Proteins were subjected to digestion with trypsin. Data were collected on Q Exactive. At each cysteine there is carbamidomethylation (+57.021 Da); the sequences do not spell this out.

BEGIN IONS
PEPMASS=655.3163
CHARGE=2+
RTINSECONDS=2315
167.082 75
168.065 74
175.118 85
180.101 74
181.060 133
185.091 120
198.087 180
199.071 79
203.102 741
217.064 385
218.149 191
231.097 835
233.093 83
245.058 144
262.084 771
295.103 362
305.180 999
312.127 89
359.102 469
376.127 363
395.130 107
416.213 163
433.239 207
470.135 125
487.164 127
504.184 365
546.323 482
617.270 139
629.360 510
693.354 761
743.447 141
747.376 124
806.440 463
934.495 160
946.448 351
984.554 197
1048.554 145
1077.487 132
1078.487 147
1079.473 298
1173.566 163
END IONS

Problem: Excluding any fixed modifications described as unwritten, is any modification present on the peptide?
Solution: Reportable modification: yes; oxidation on M1 and oxidation on M6.

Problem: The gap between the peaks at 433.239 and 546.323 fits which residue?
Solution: The spacing of 113.084 matches leucine or isoleucine (L/I), whose residue mass is 113.084.

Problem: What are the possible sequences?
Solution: {"M(+15.99)NNQIM(+15.99)LQSAK": "very strong, 99%"}

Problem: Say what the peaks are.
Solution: 305.18 -> y(3)+ | 262.08 -> b(2)+ | 693.35 -> y(6)+ | 629.36 -> y(6)-CH4SO+ | 546.32 -> y(5)+ | 359.10 -> b(3)-NH3+ | 806.44 -> y(7)+ | 504.18 -> b(4)+ | 376.13 -> b(3)+ | 433.24 -> y(4)+ | 218.15 -> y(2)+ | 198.09 -> b(2)-CH4SO+ | 416.21 -> y(4)-NH3+ | 934.50 -> y(8)+ | 1048.55 -> y(9)+ | 245.06 -> b(2)-NH3+ | 617.27 -> b(5)+ | 487.16 -> b(4)-NH3+ | 312.13 -> b(3)-CH4SO+

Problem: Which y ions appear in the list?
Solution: y2, y3, y4, y5, y6, y7, y8 and y9.